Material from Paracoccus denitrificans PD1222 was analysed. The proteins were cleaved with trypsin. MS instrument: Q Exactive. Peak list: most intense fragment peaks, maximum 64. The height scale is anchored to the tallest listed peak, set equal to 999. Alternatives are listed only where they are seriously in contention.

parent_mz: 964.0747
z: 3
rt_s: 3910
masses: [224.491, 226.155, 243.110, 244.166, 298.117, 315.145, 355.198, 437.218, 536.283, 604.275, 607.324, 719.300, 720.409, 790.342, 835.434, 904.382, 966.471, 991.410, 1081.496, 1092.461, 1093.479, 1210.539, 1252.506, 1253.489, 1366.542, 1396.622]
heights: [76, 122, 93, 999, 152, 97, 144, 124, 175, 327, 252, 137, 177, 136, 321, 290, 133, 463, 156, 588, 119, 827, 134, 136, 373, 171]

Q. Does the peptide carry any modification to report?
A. Yes, it carries carbamidomethylation on C15 and carbamidomethylation on C21.

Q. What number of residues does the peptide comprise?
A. The peptide has 25 residues.

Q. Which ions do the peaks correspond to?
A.
244.166 → y2
604.275 → y5
719.300 → y6
790.342 → y7
904.382 → y8
991.410 → y9
1092.461 → y10
1252.506 → y11
1366.542 → y12
437.218 → b4
536.283 → b5
607.324 → b6
720.409 → b7
835.434 → b8
966.471 → b9
1081.496 → b10
1210.539 → b11
1396.622 → b12
226.155 → y2-H2O
355.198 → y3-H2O
243.110 → int QN
315.145 → int WQ

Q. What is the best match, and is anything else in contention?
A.
1) LEHGVALDMDEWQNC[Carbamidomethyl]TSNADC[Carbamidomethyl]AEPK (99%)

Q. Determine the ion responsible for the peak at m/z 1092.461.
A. mz=1092.461; ion=y10; description=the last 10 residues (TSNADCAEPK), charge 1+

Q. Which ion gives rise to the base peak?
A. At m/z 244.166: y2, corresponding to the last 2 residues (PK), charge 1+.

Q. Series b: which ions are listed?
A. b4, b5, b6, b7, b8, b9, b10, b11 and b12.

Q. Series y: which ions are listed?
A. y2, y5, y6, y7, y8, y9, y10, y11 and y12.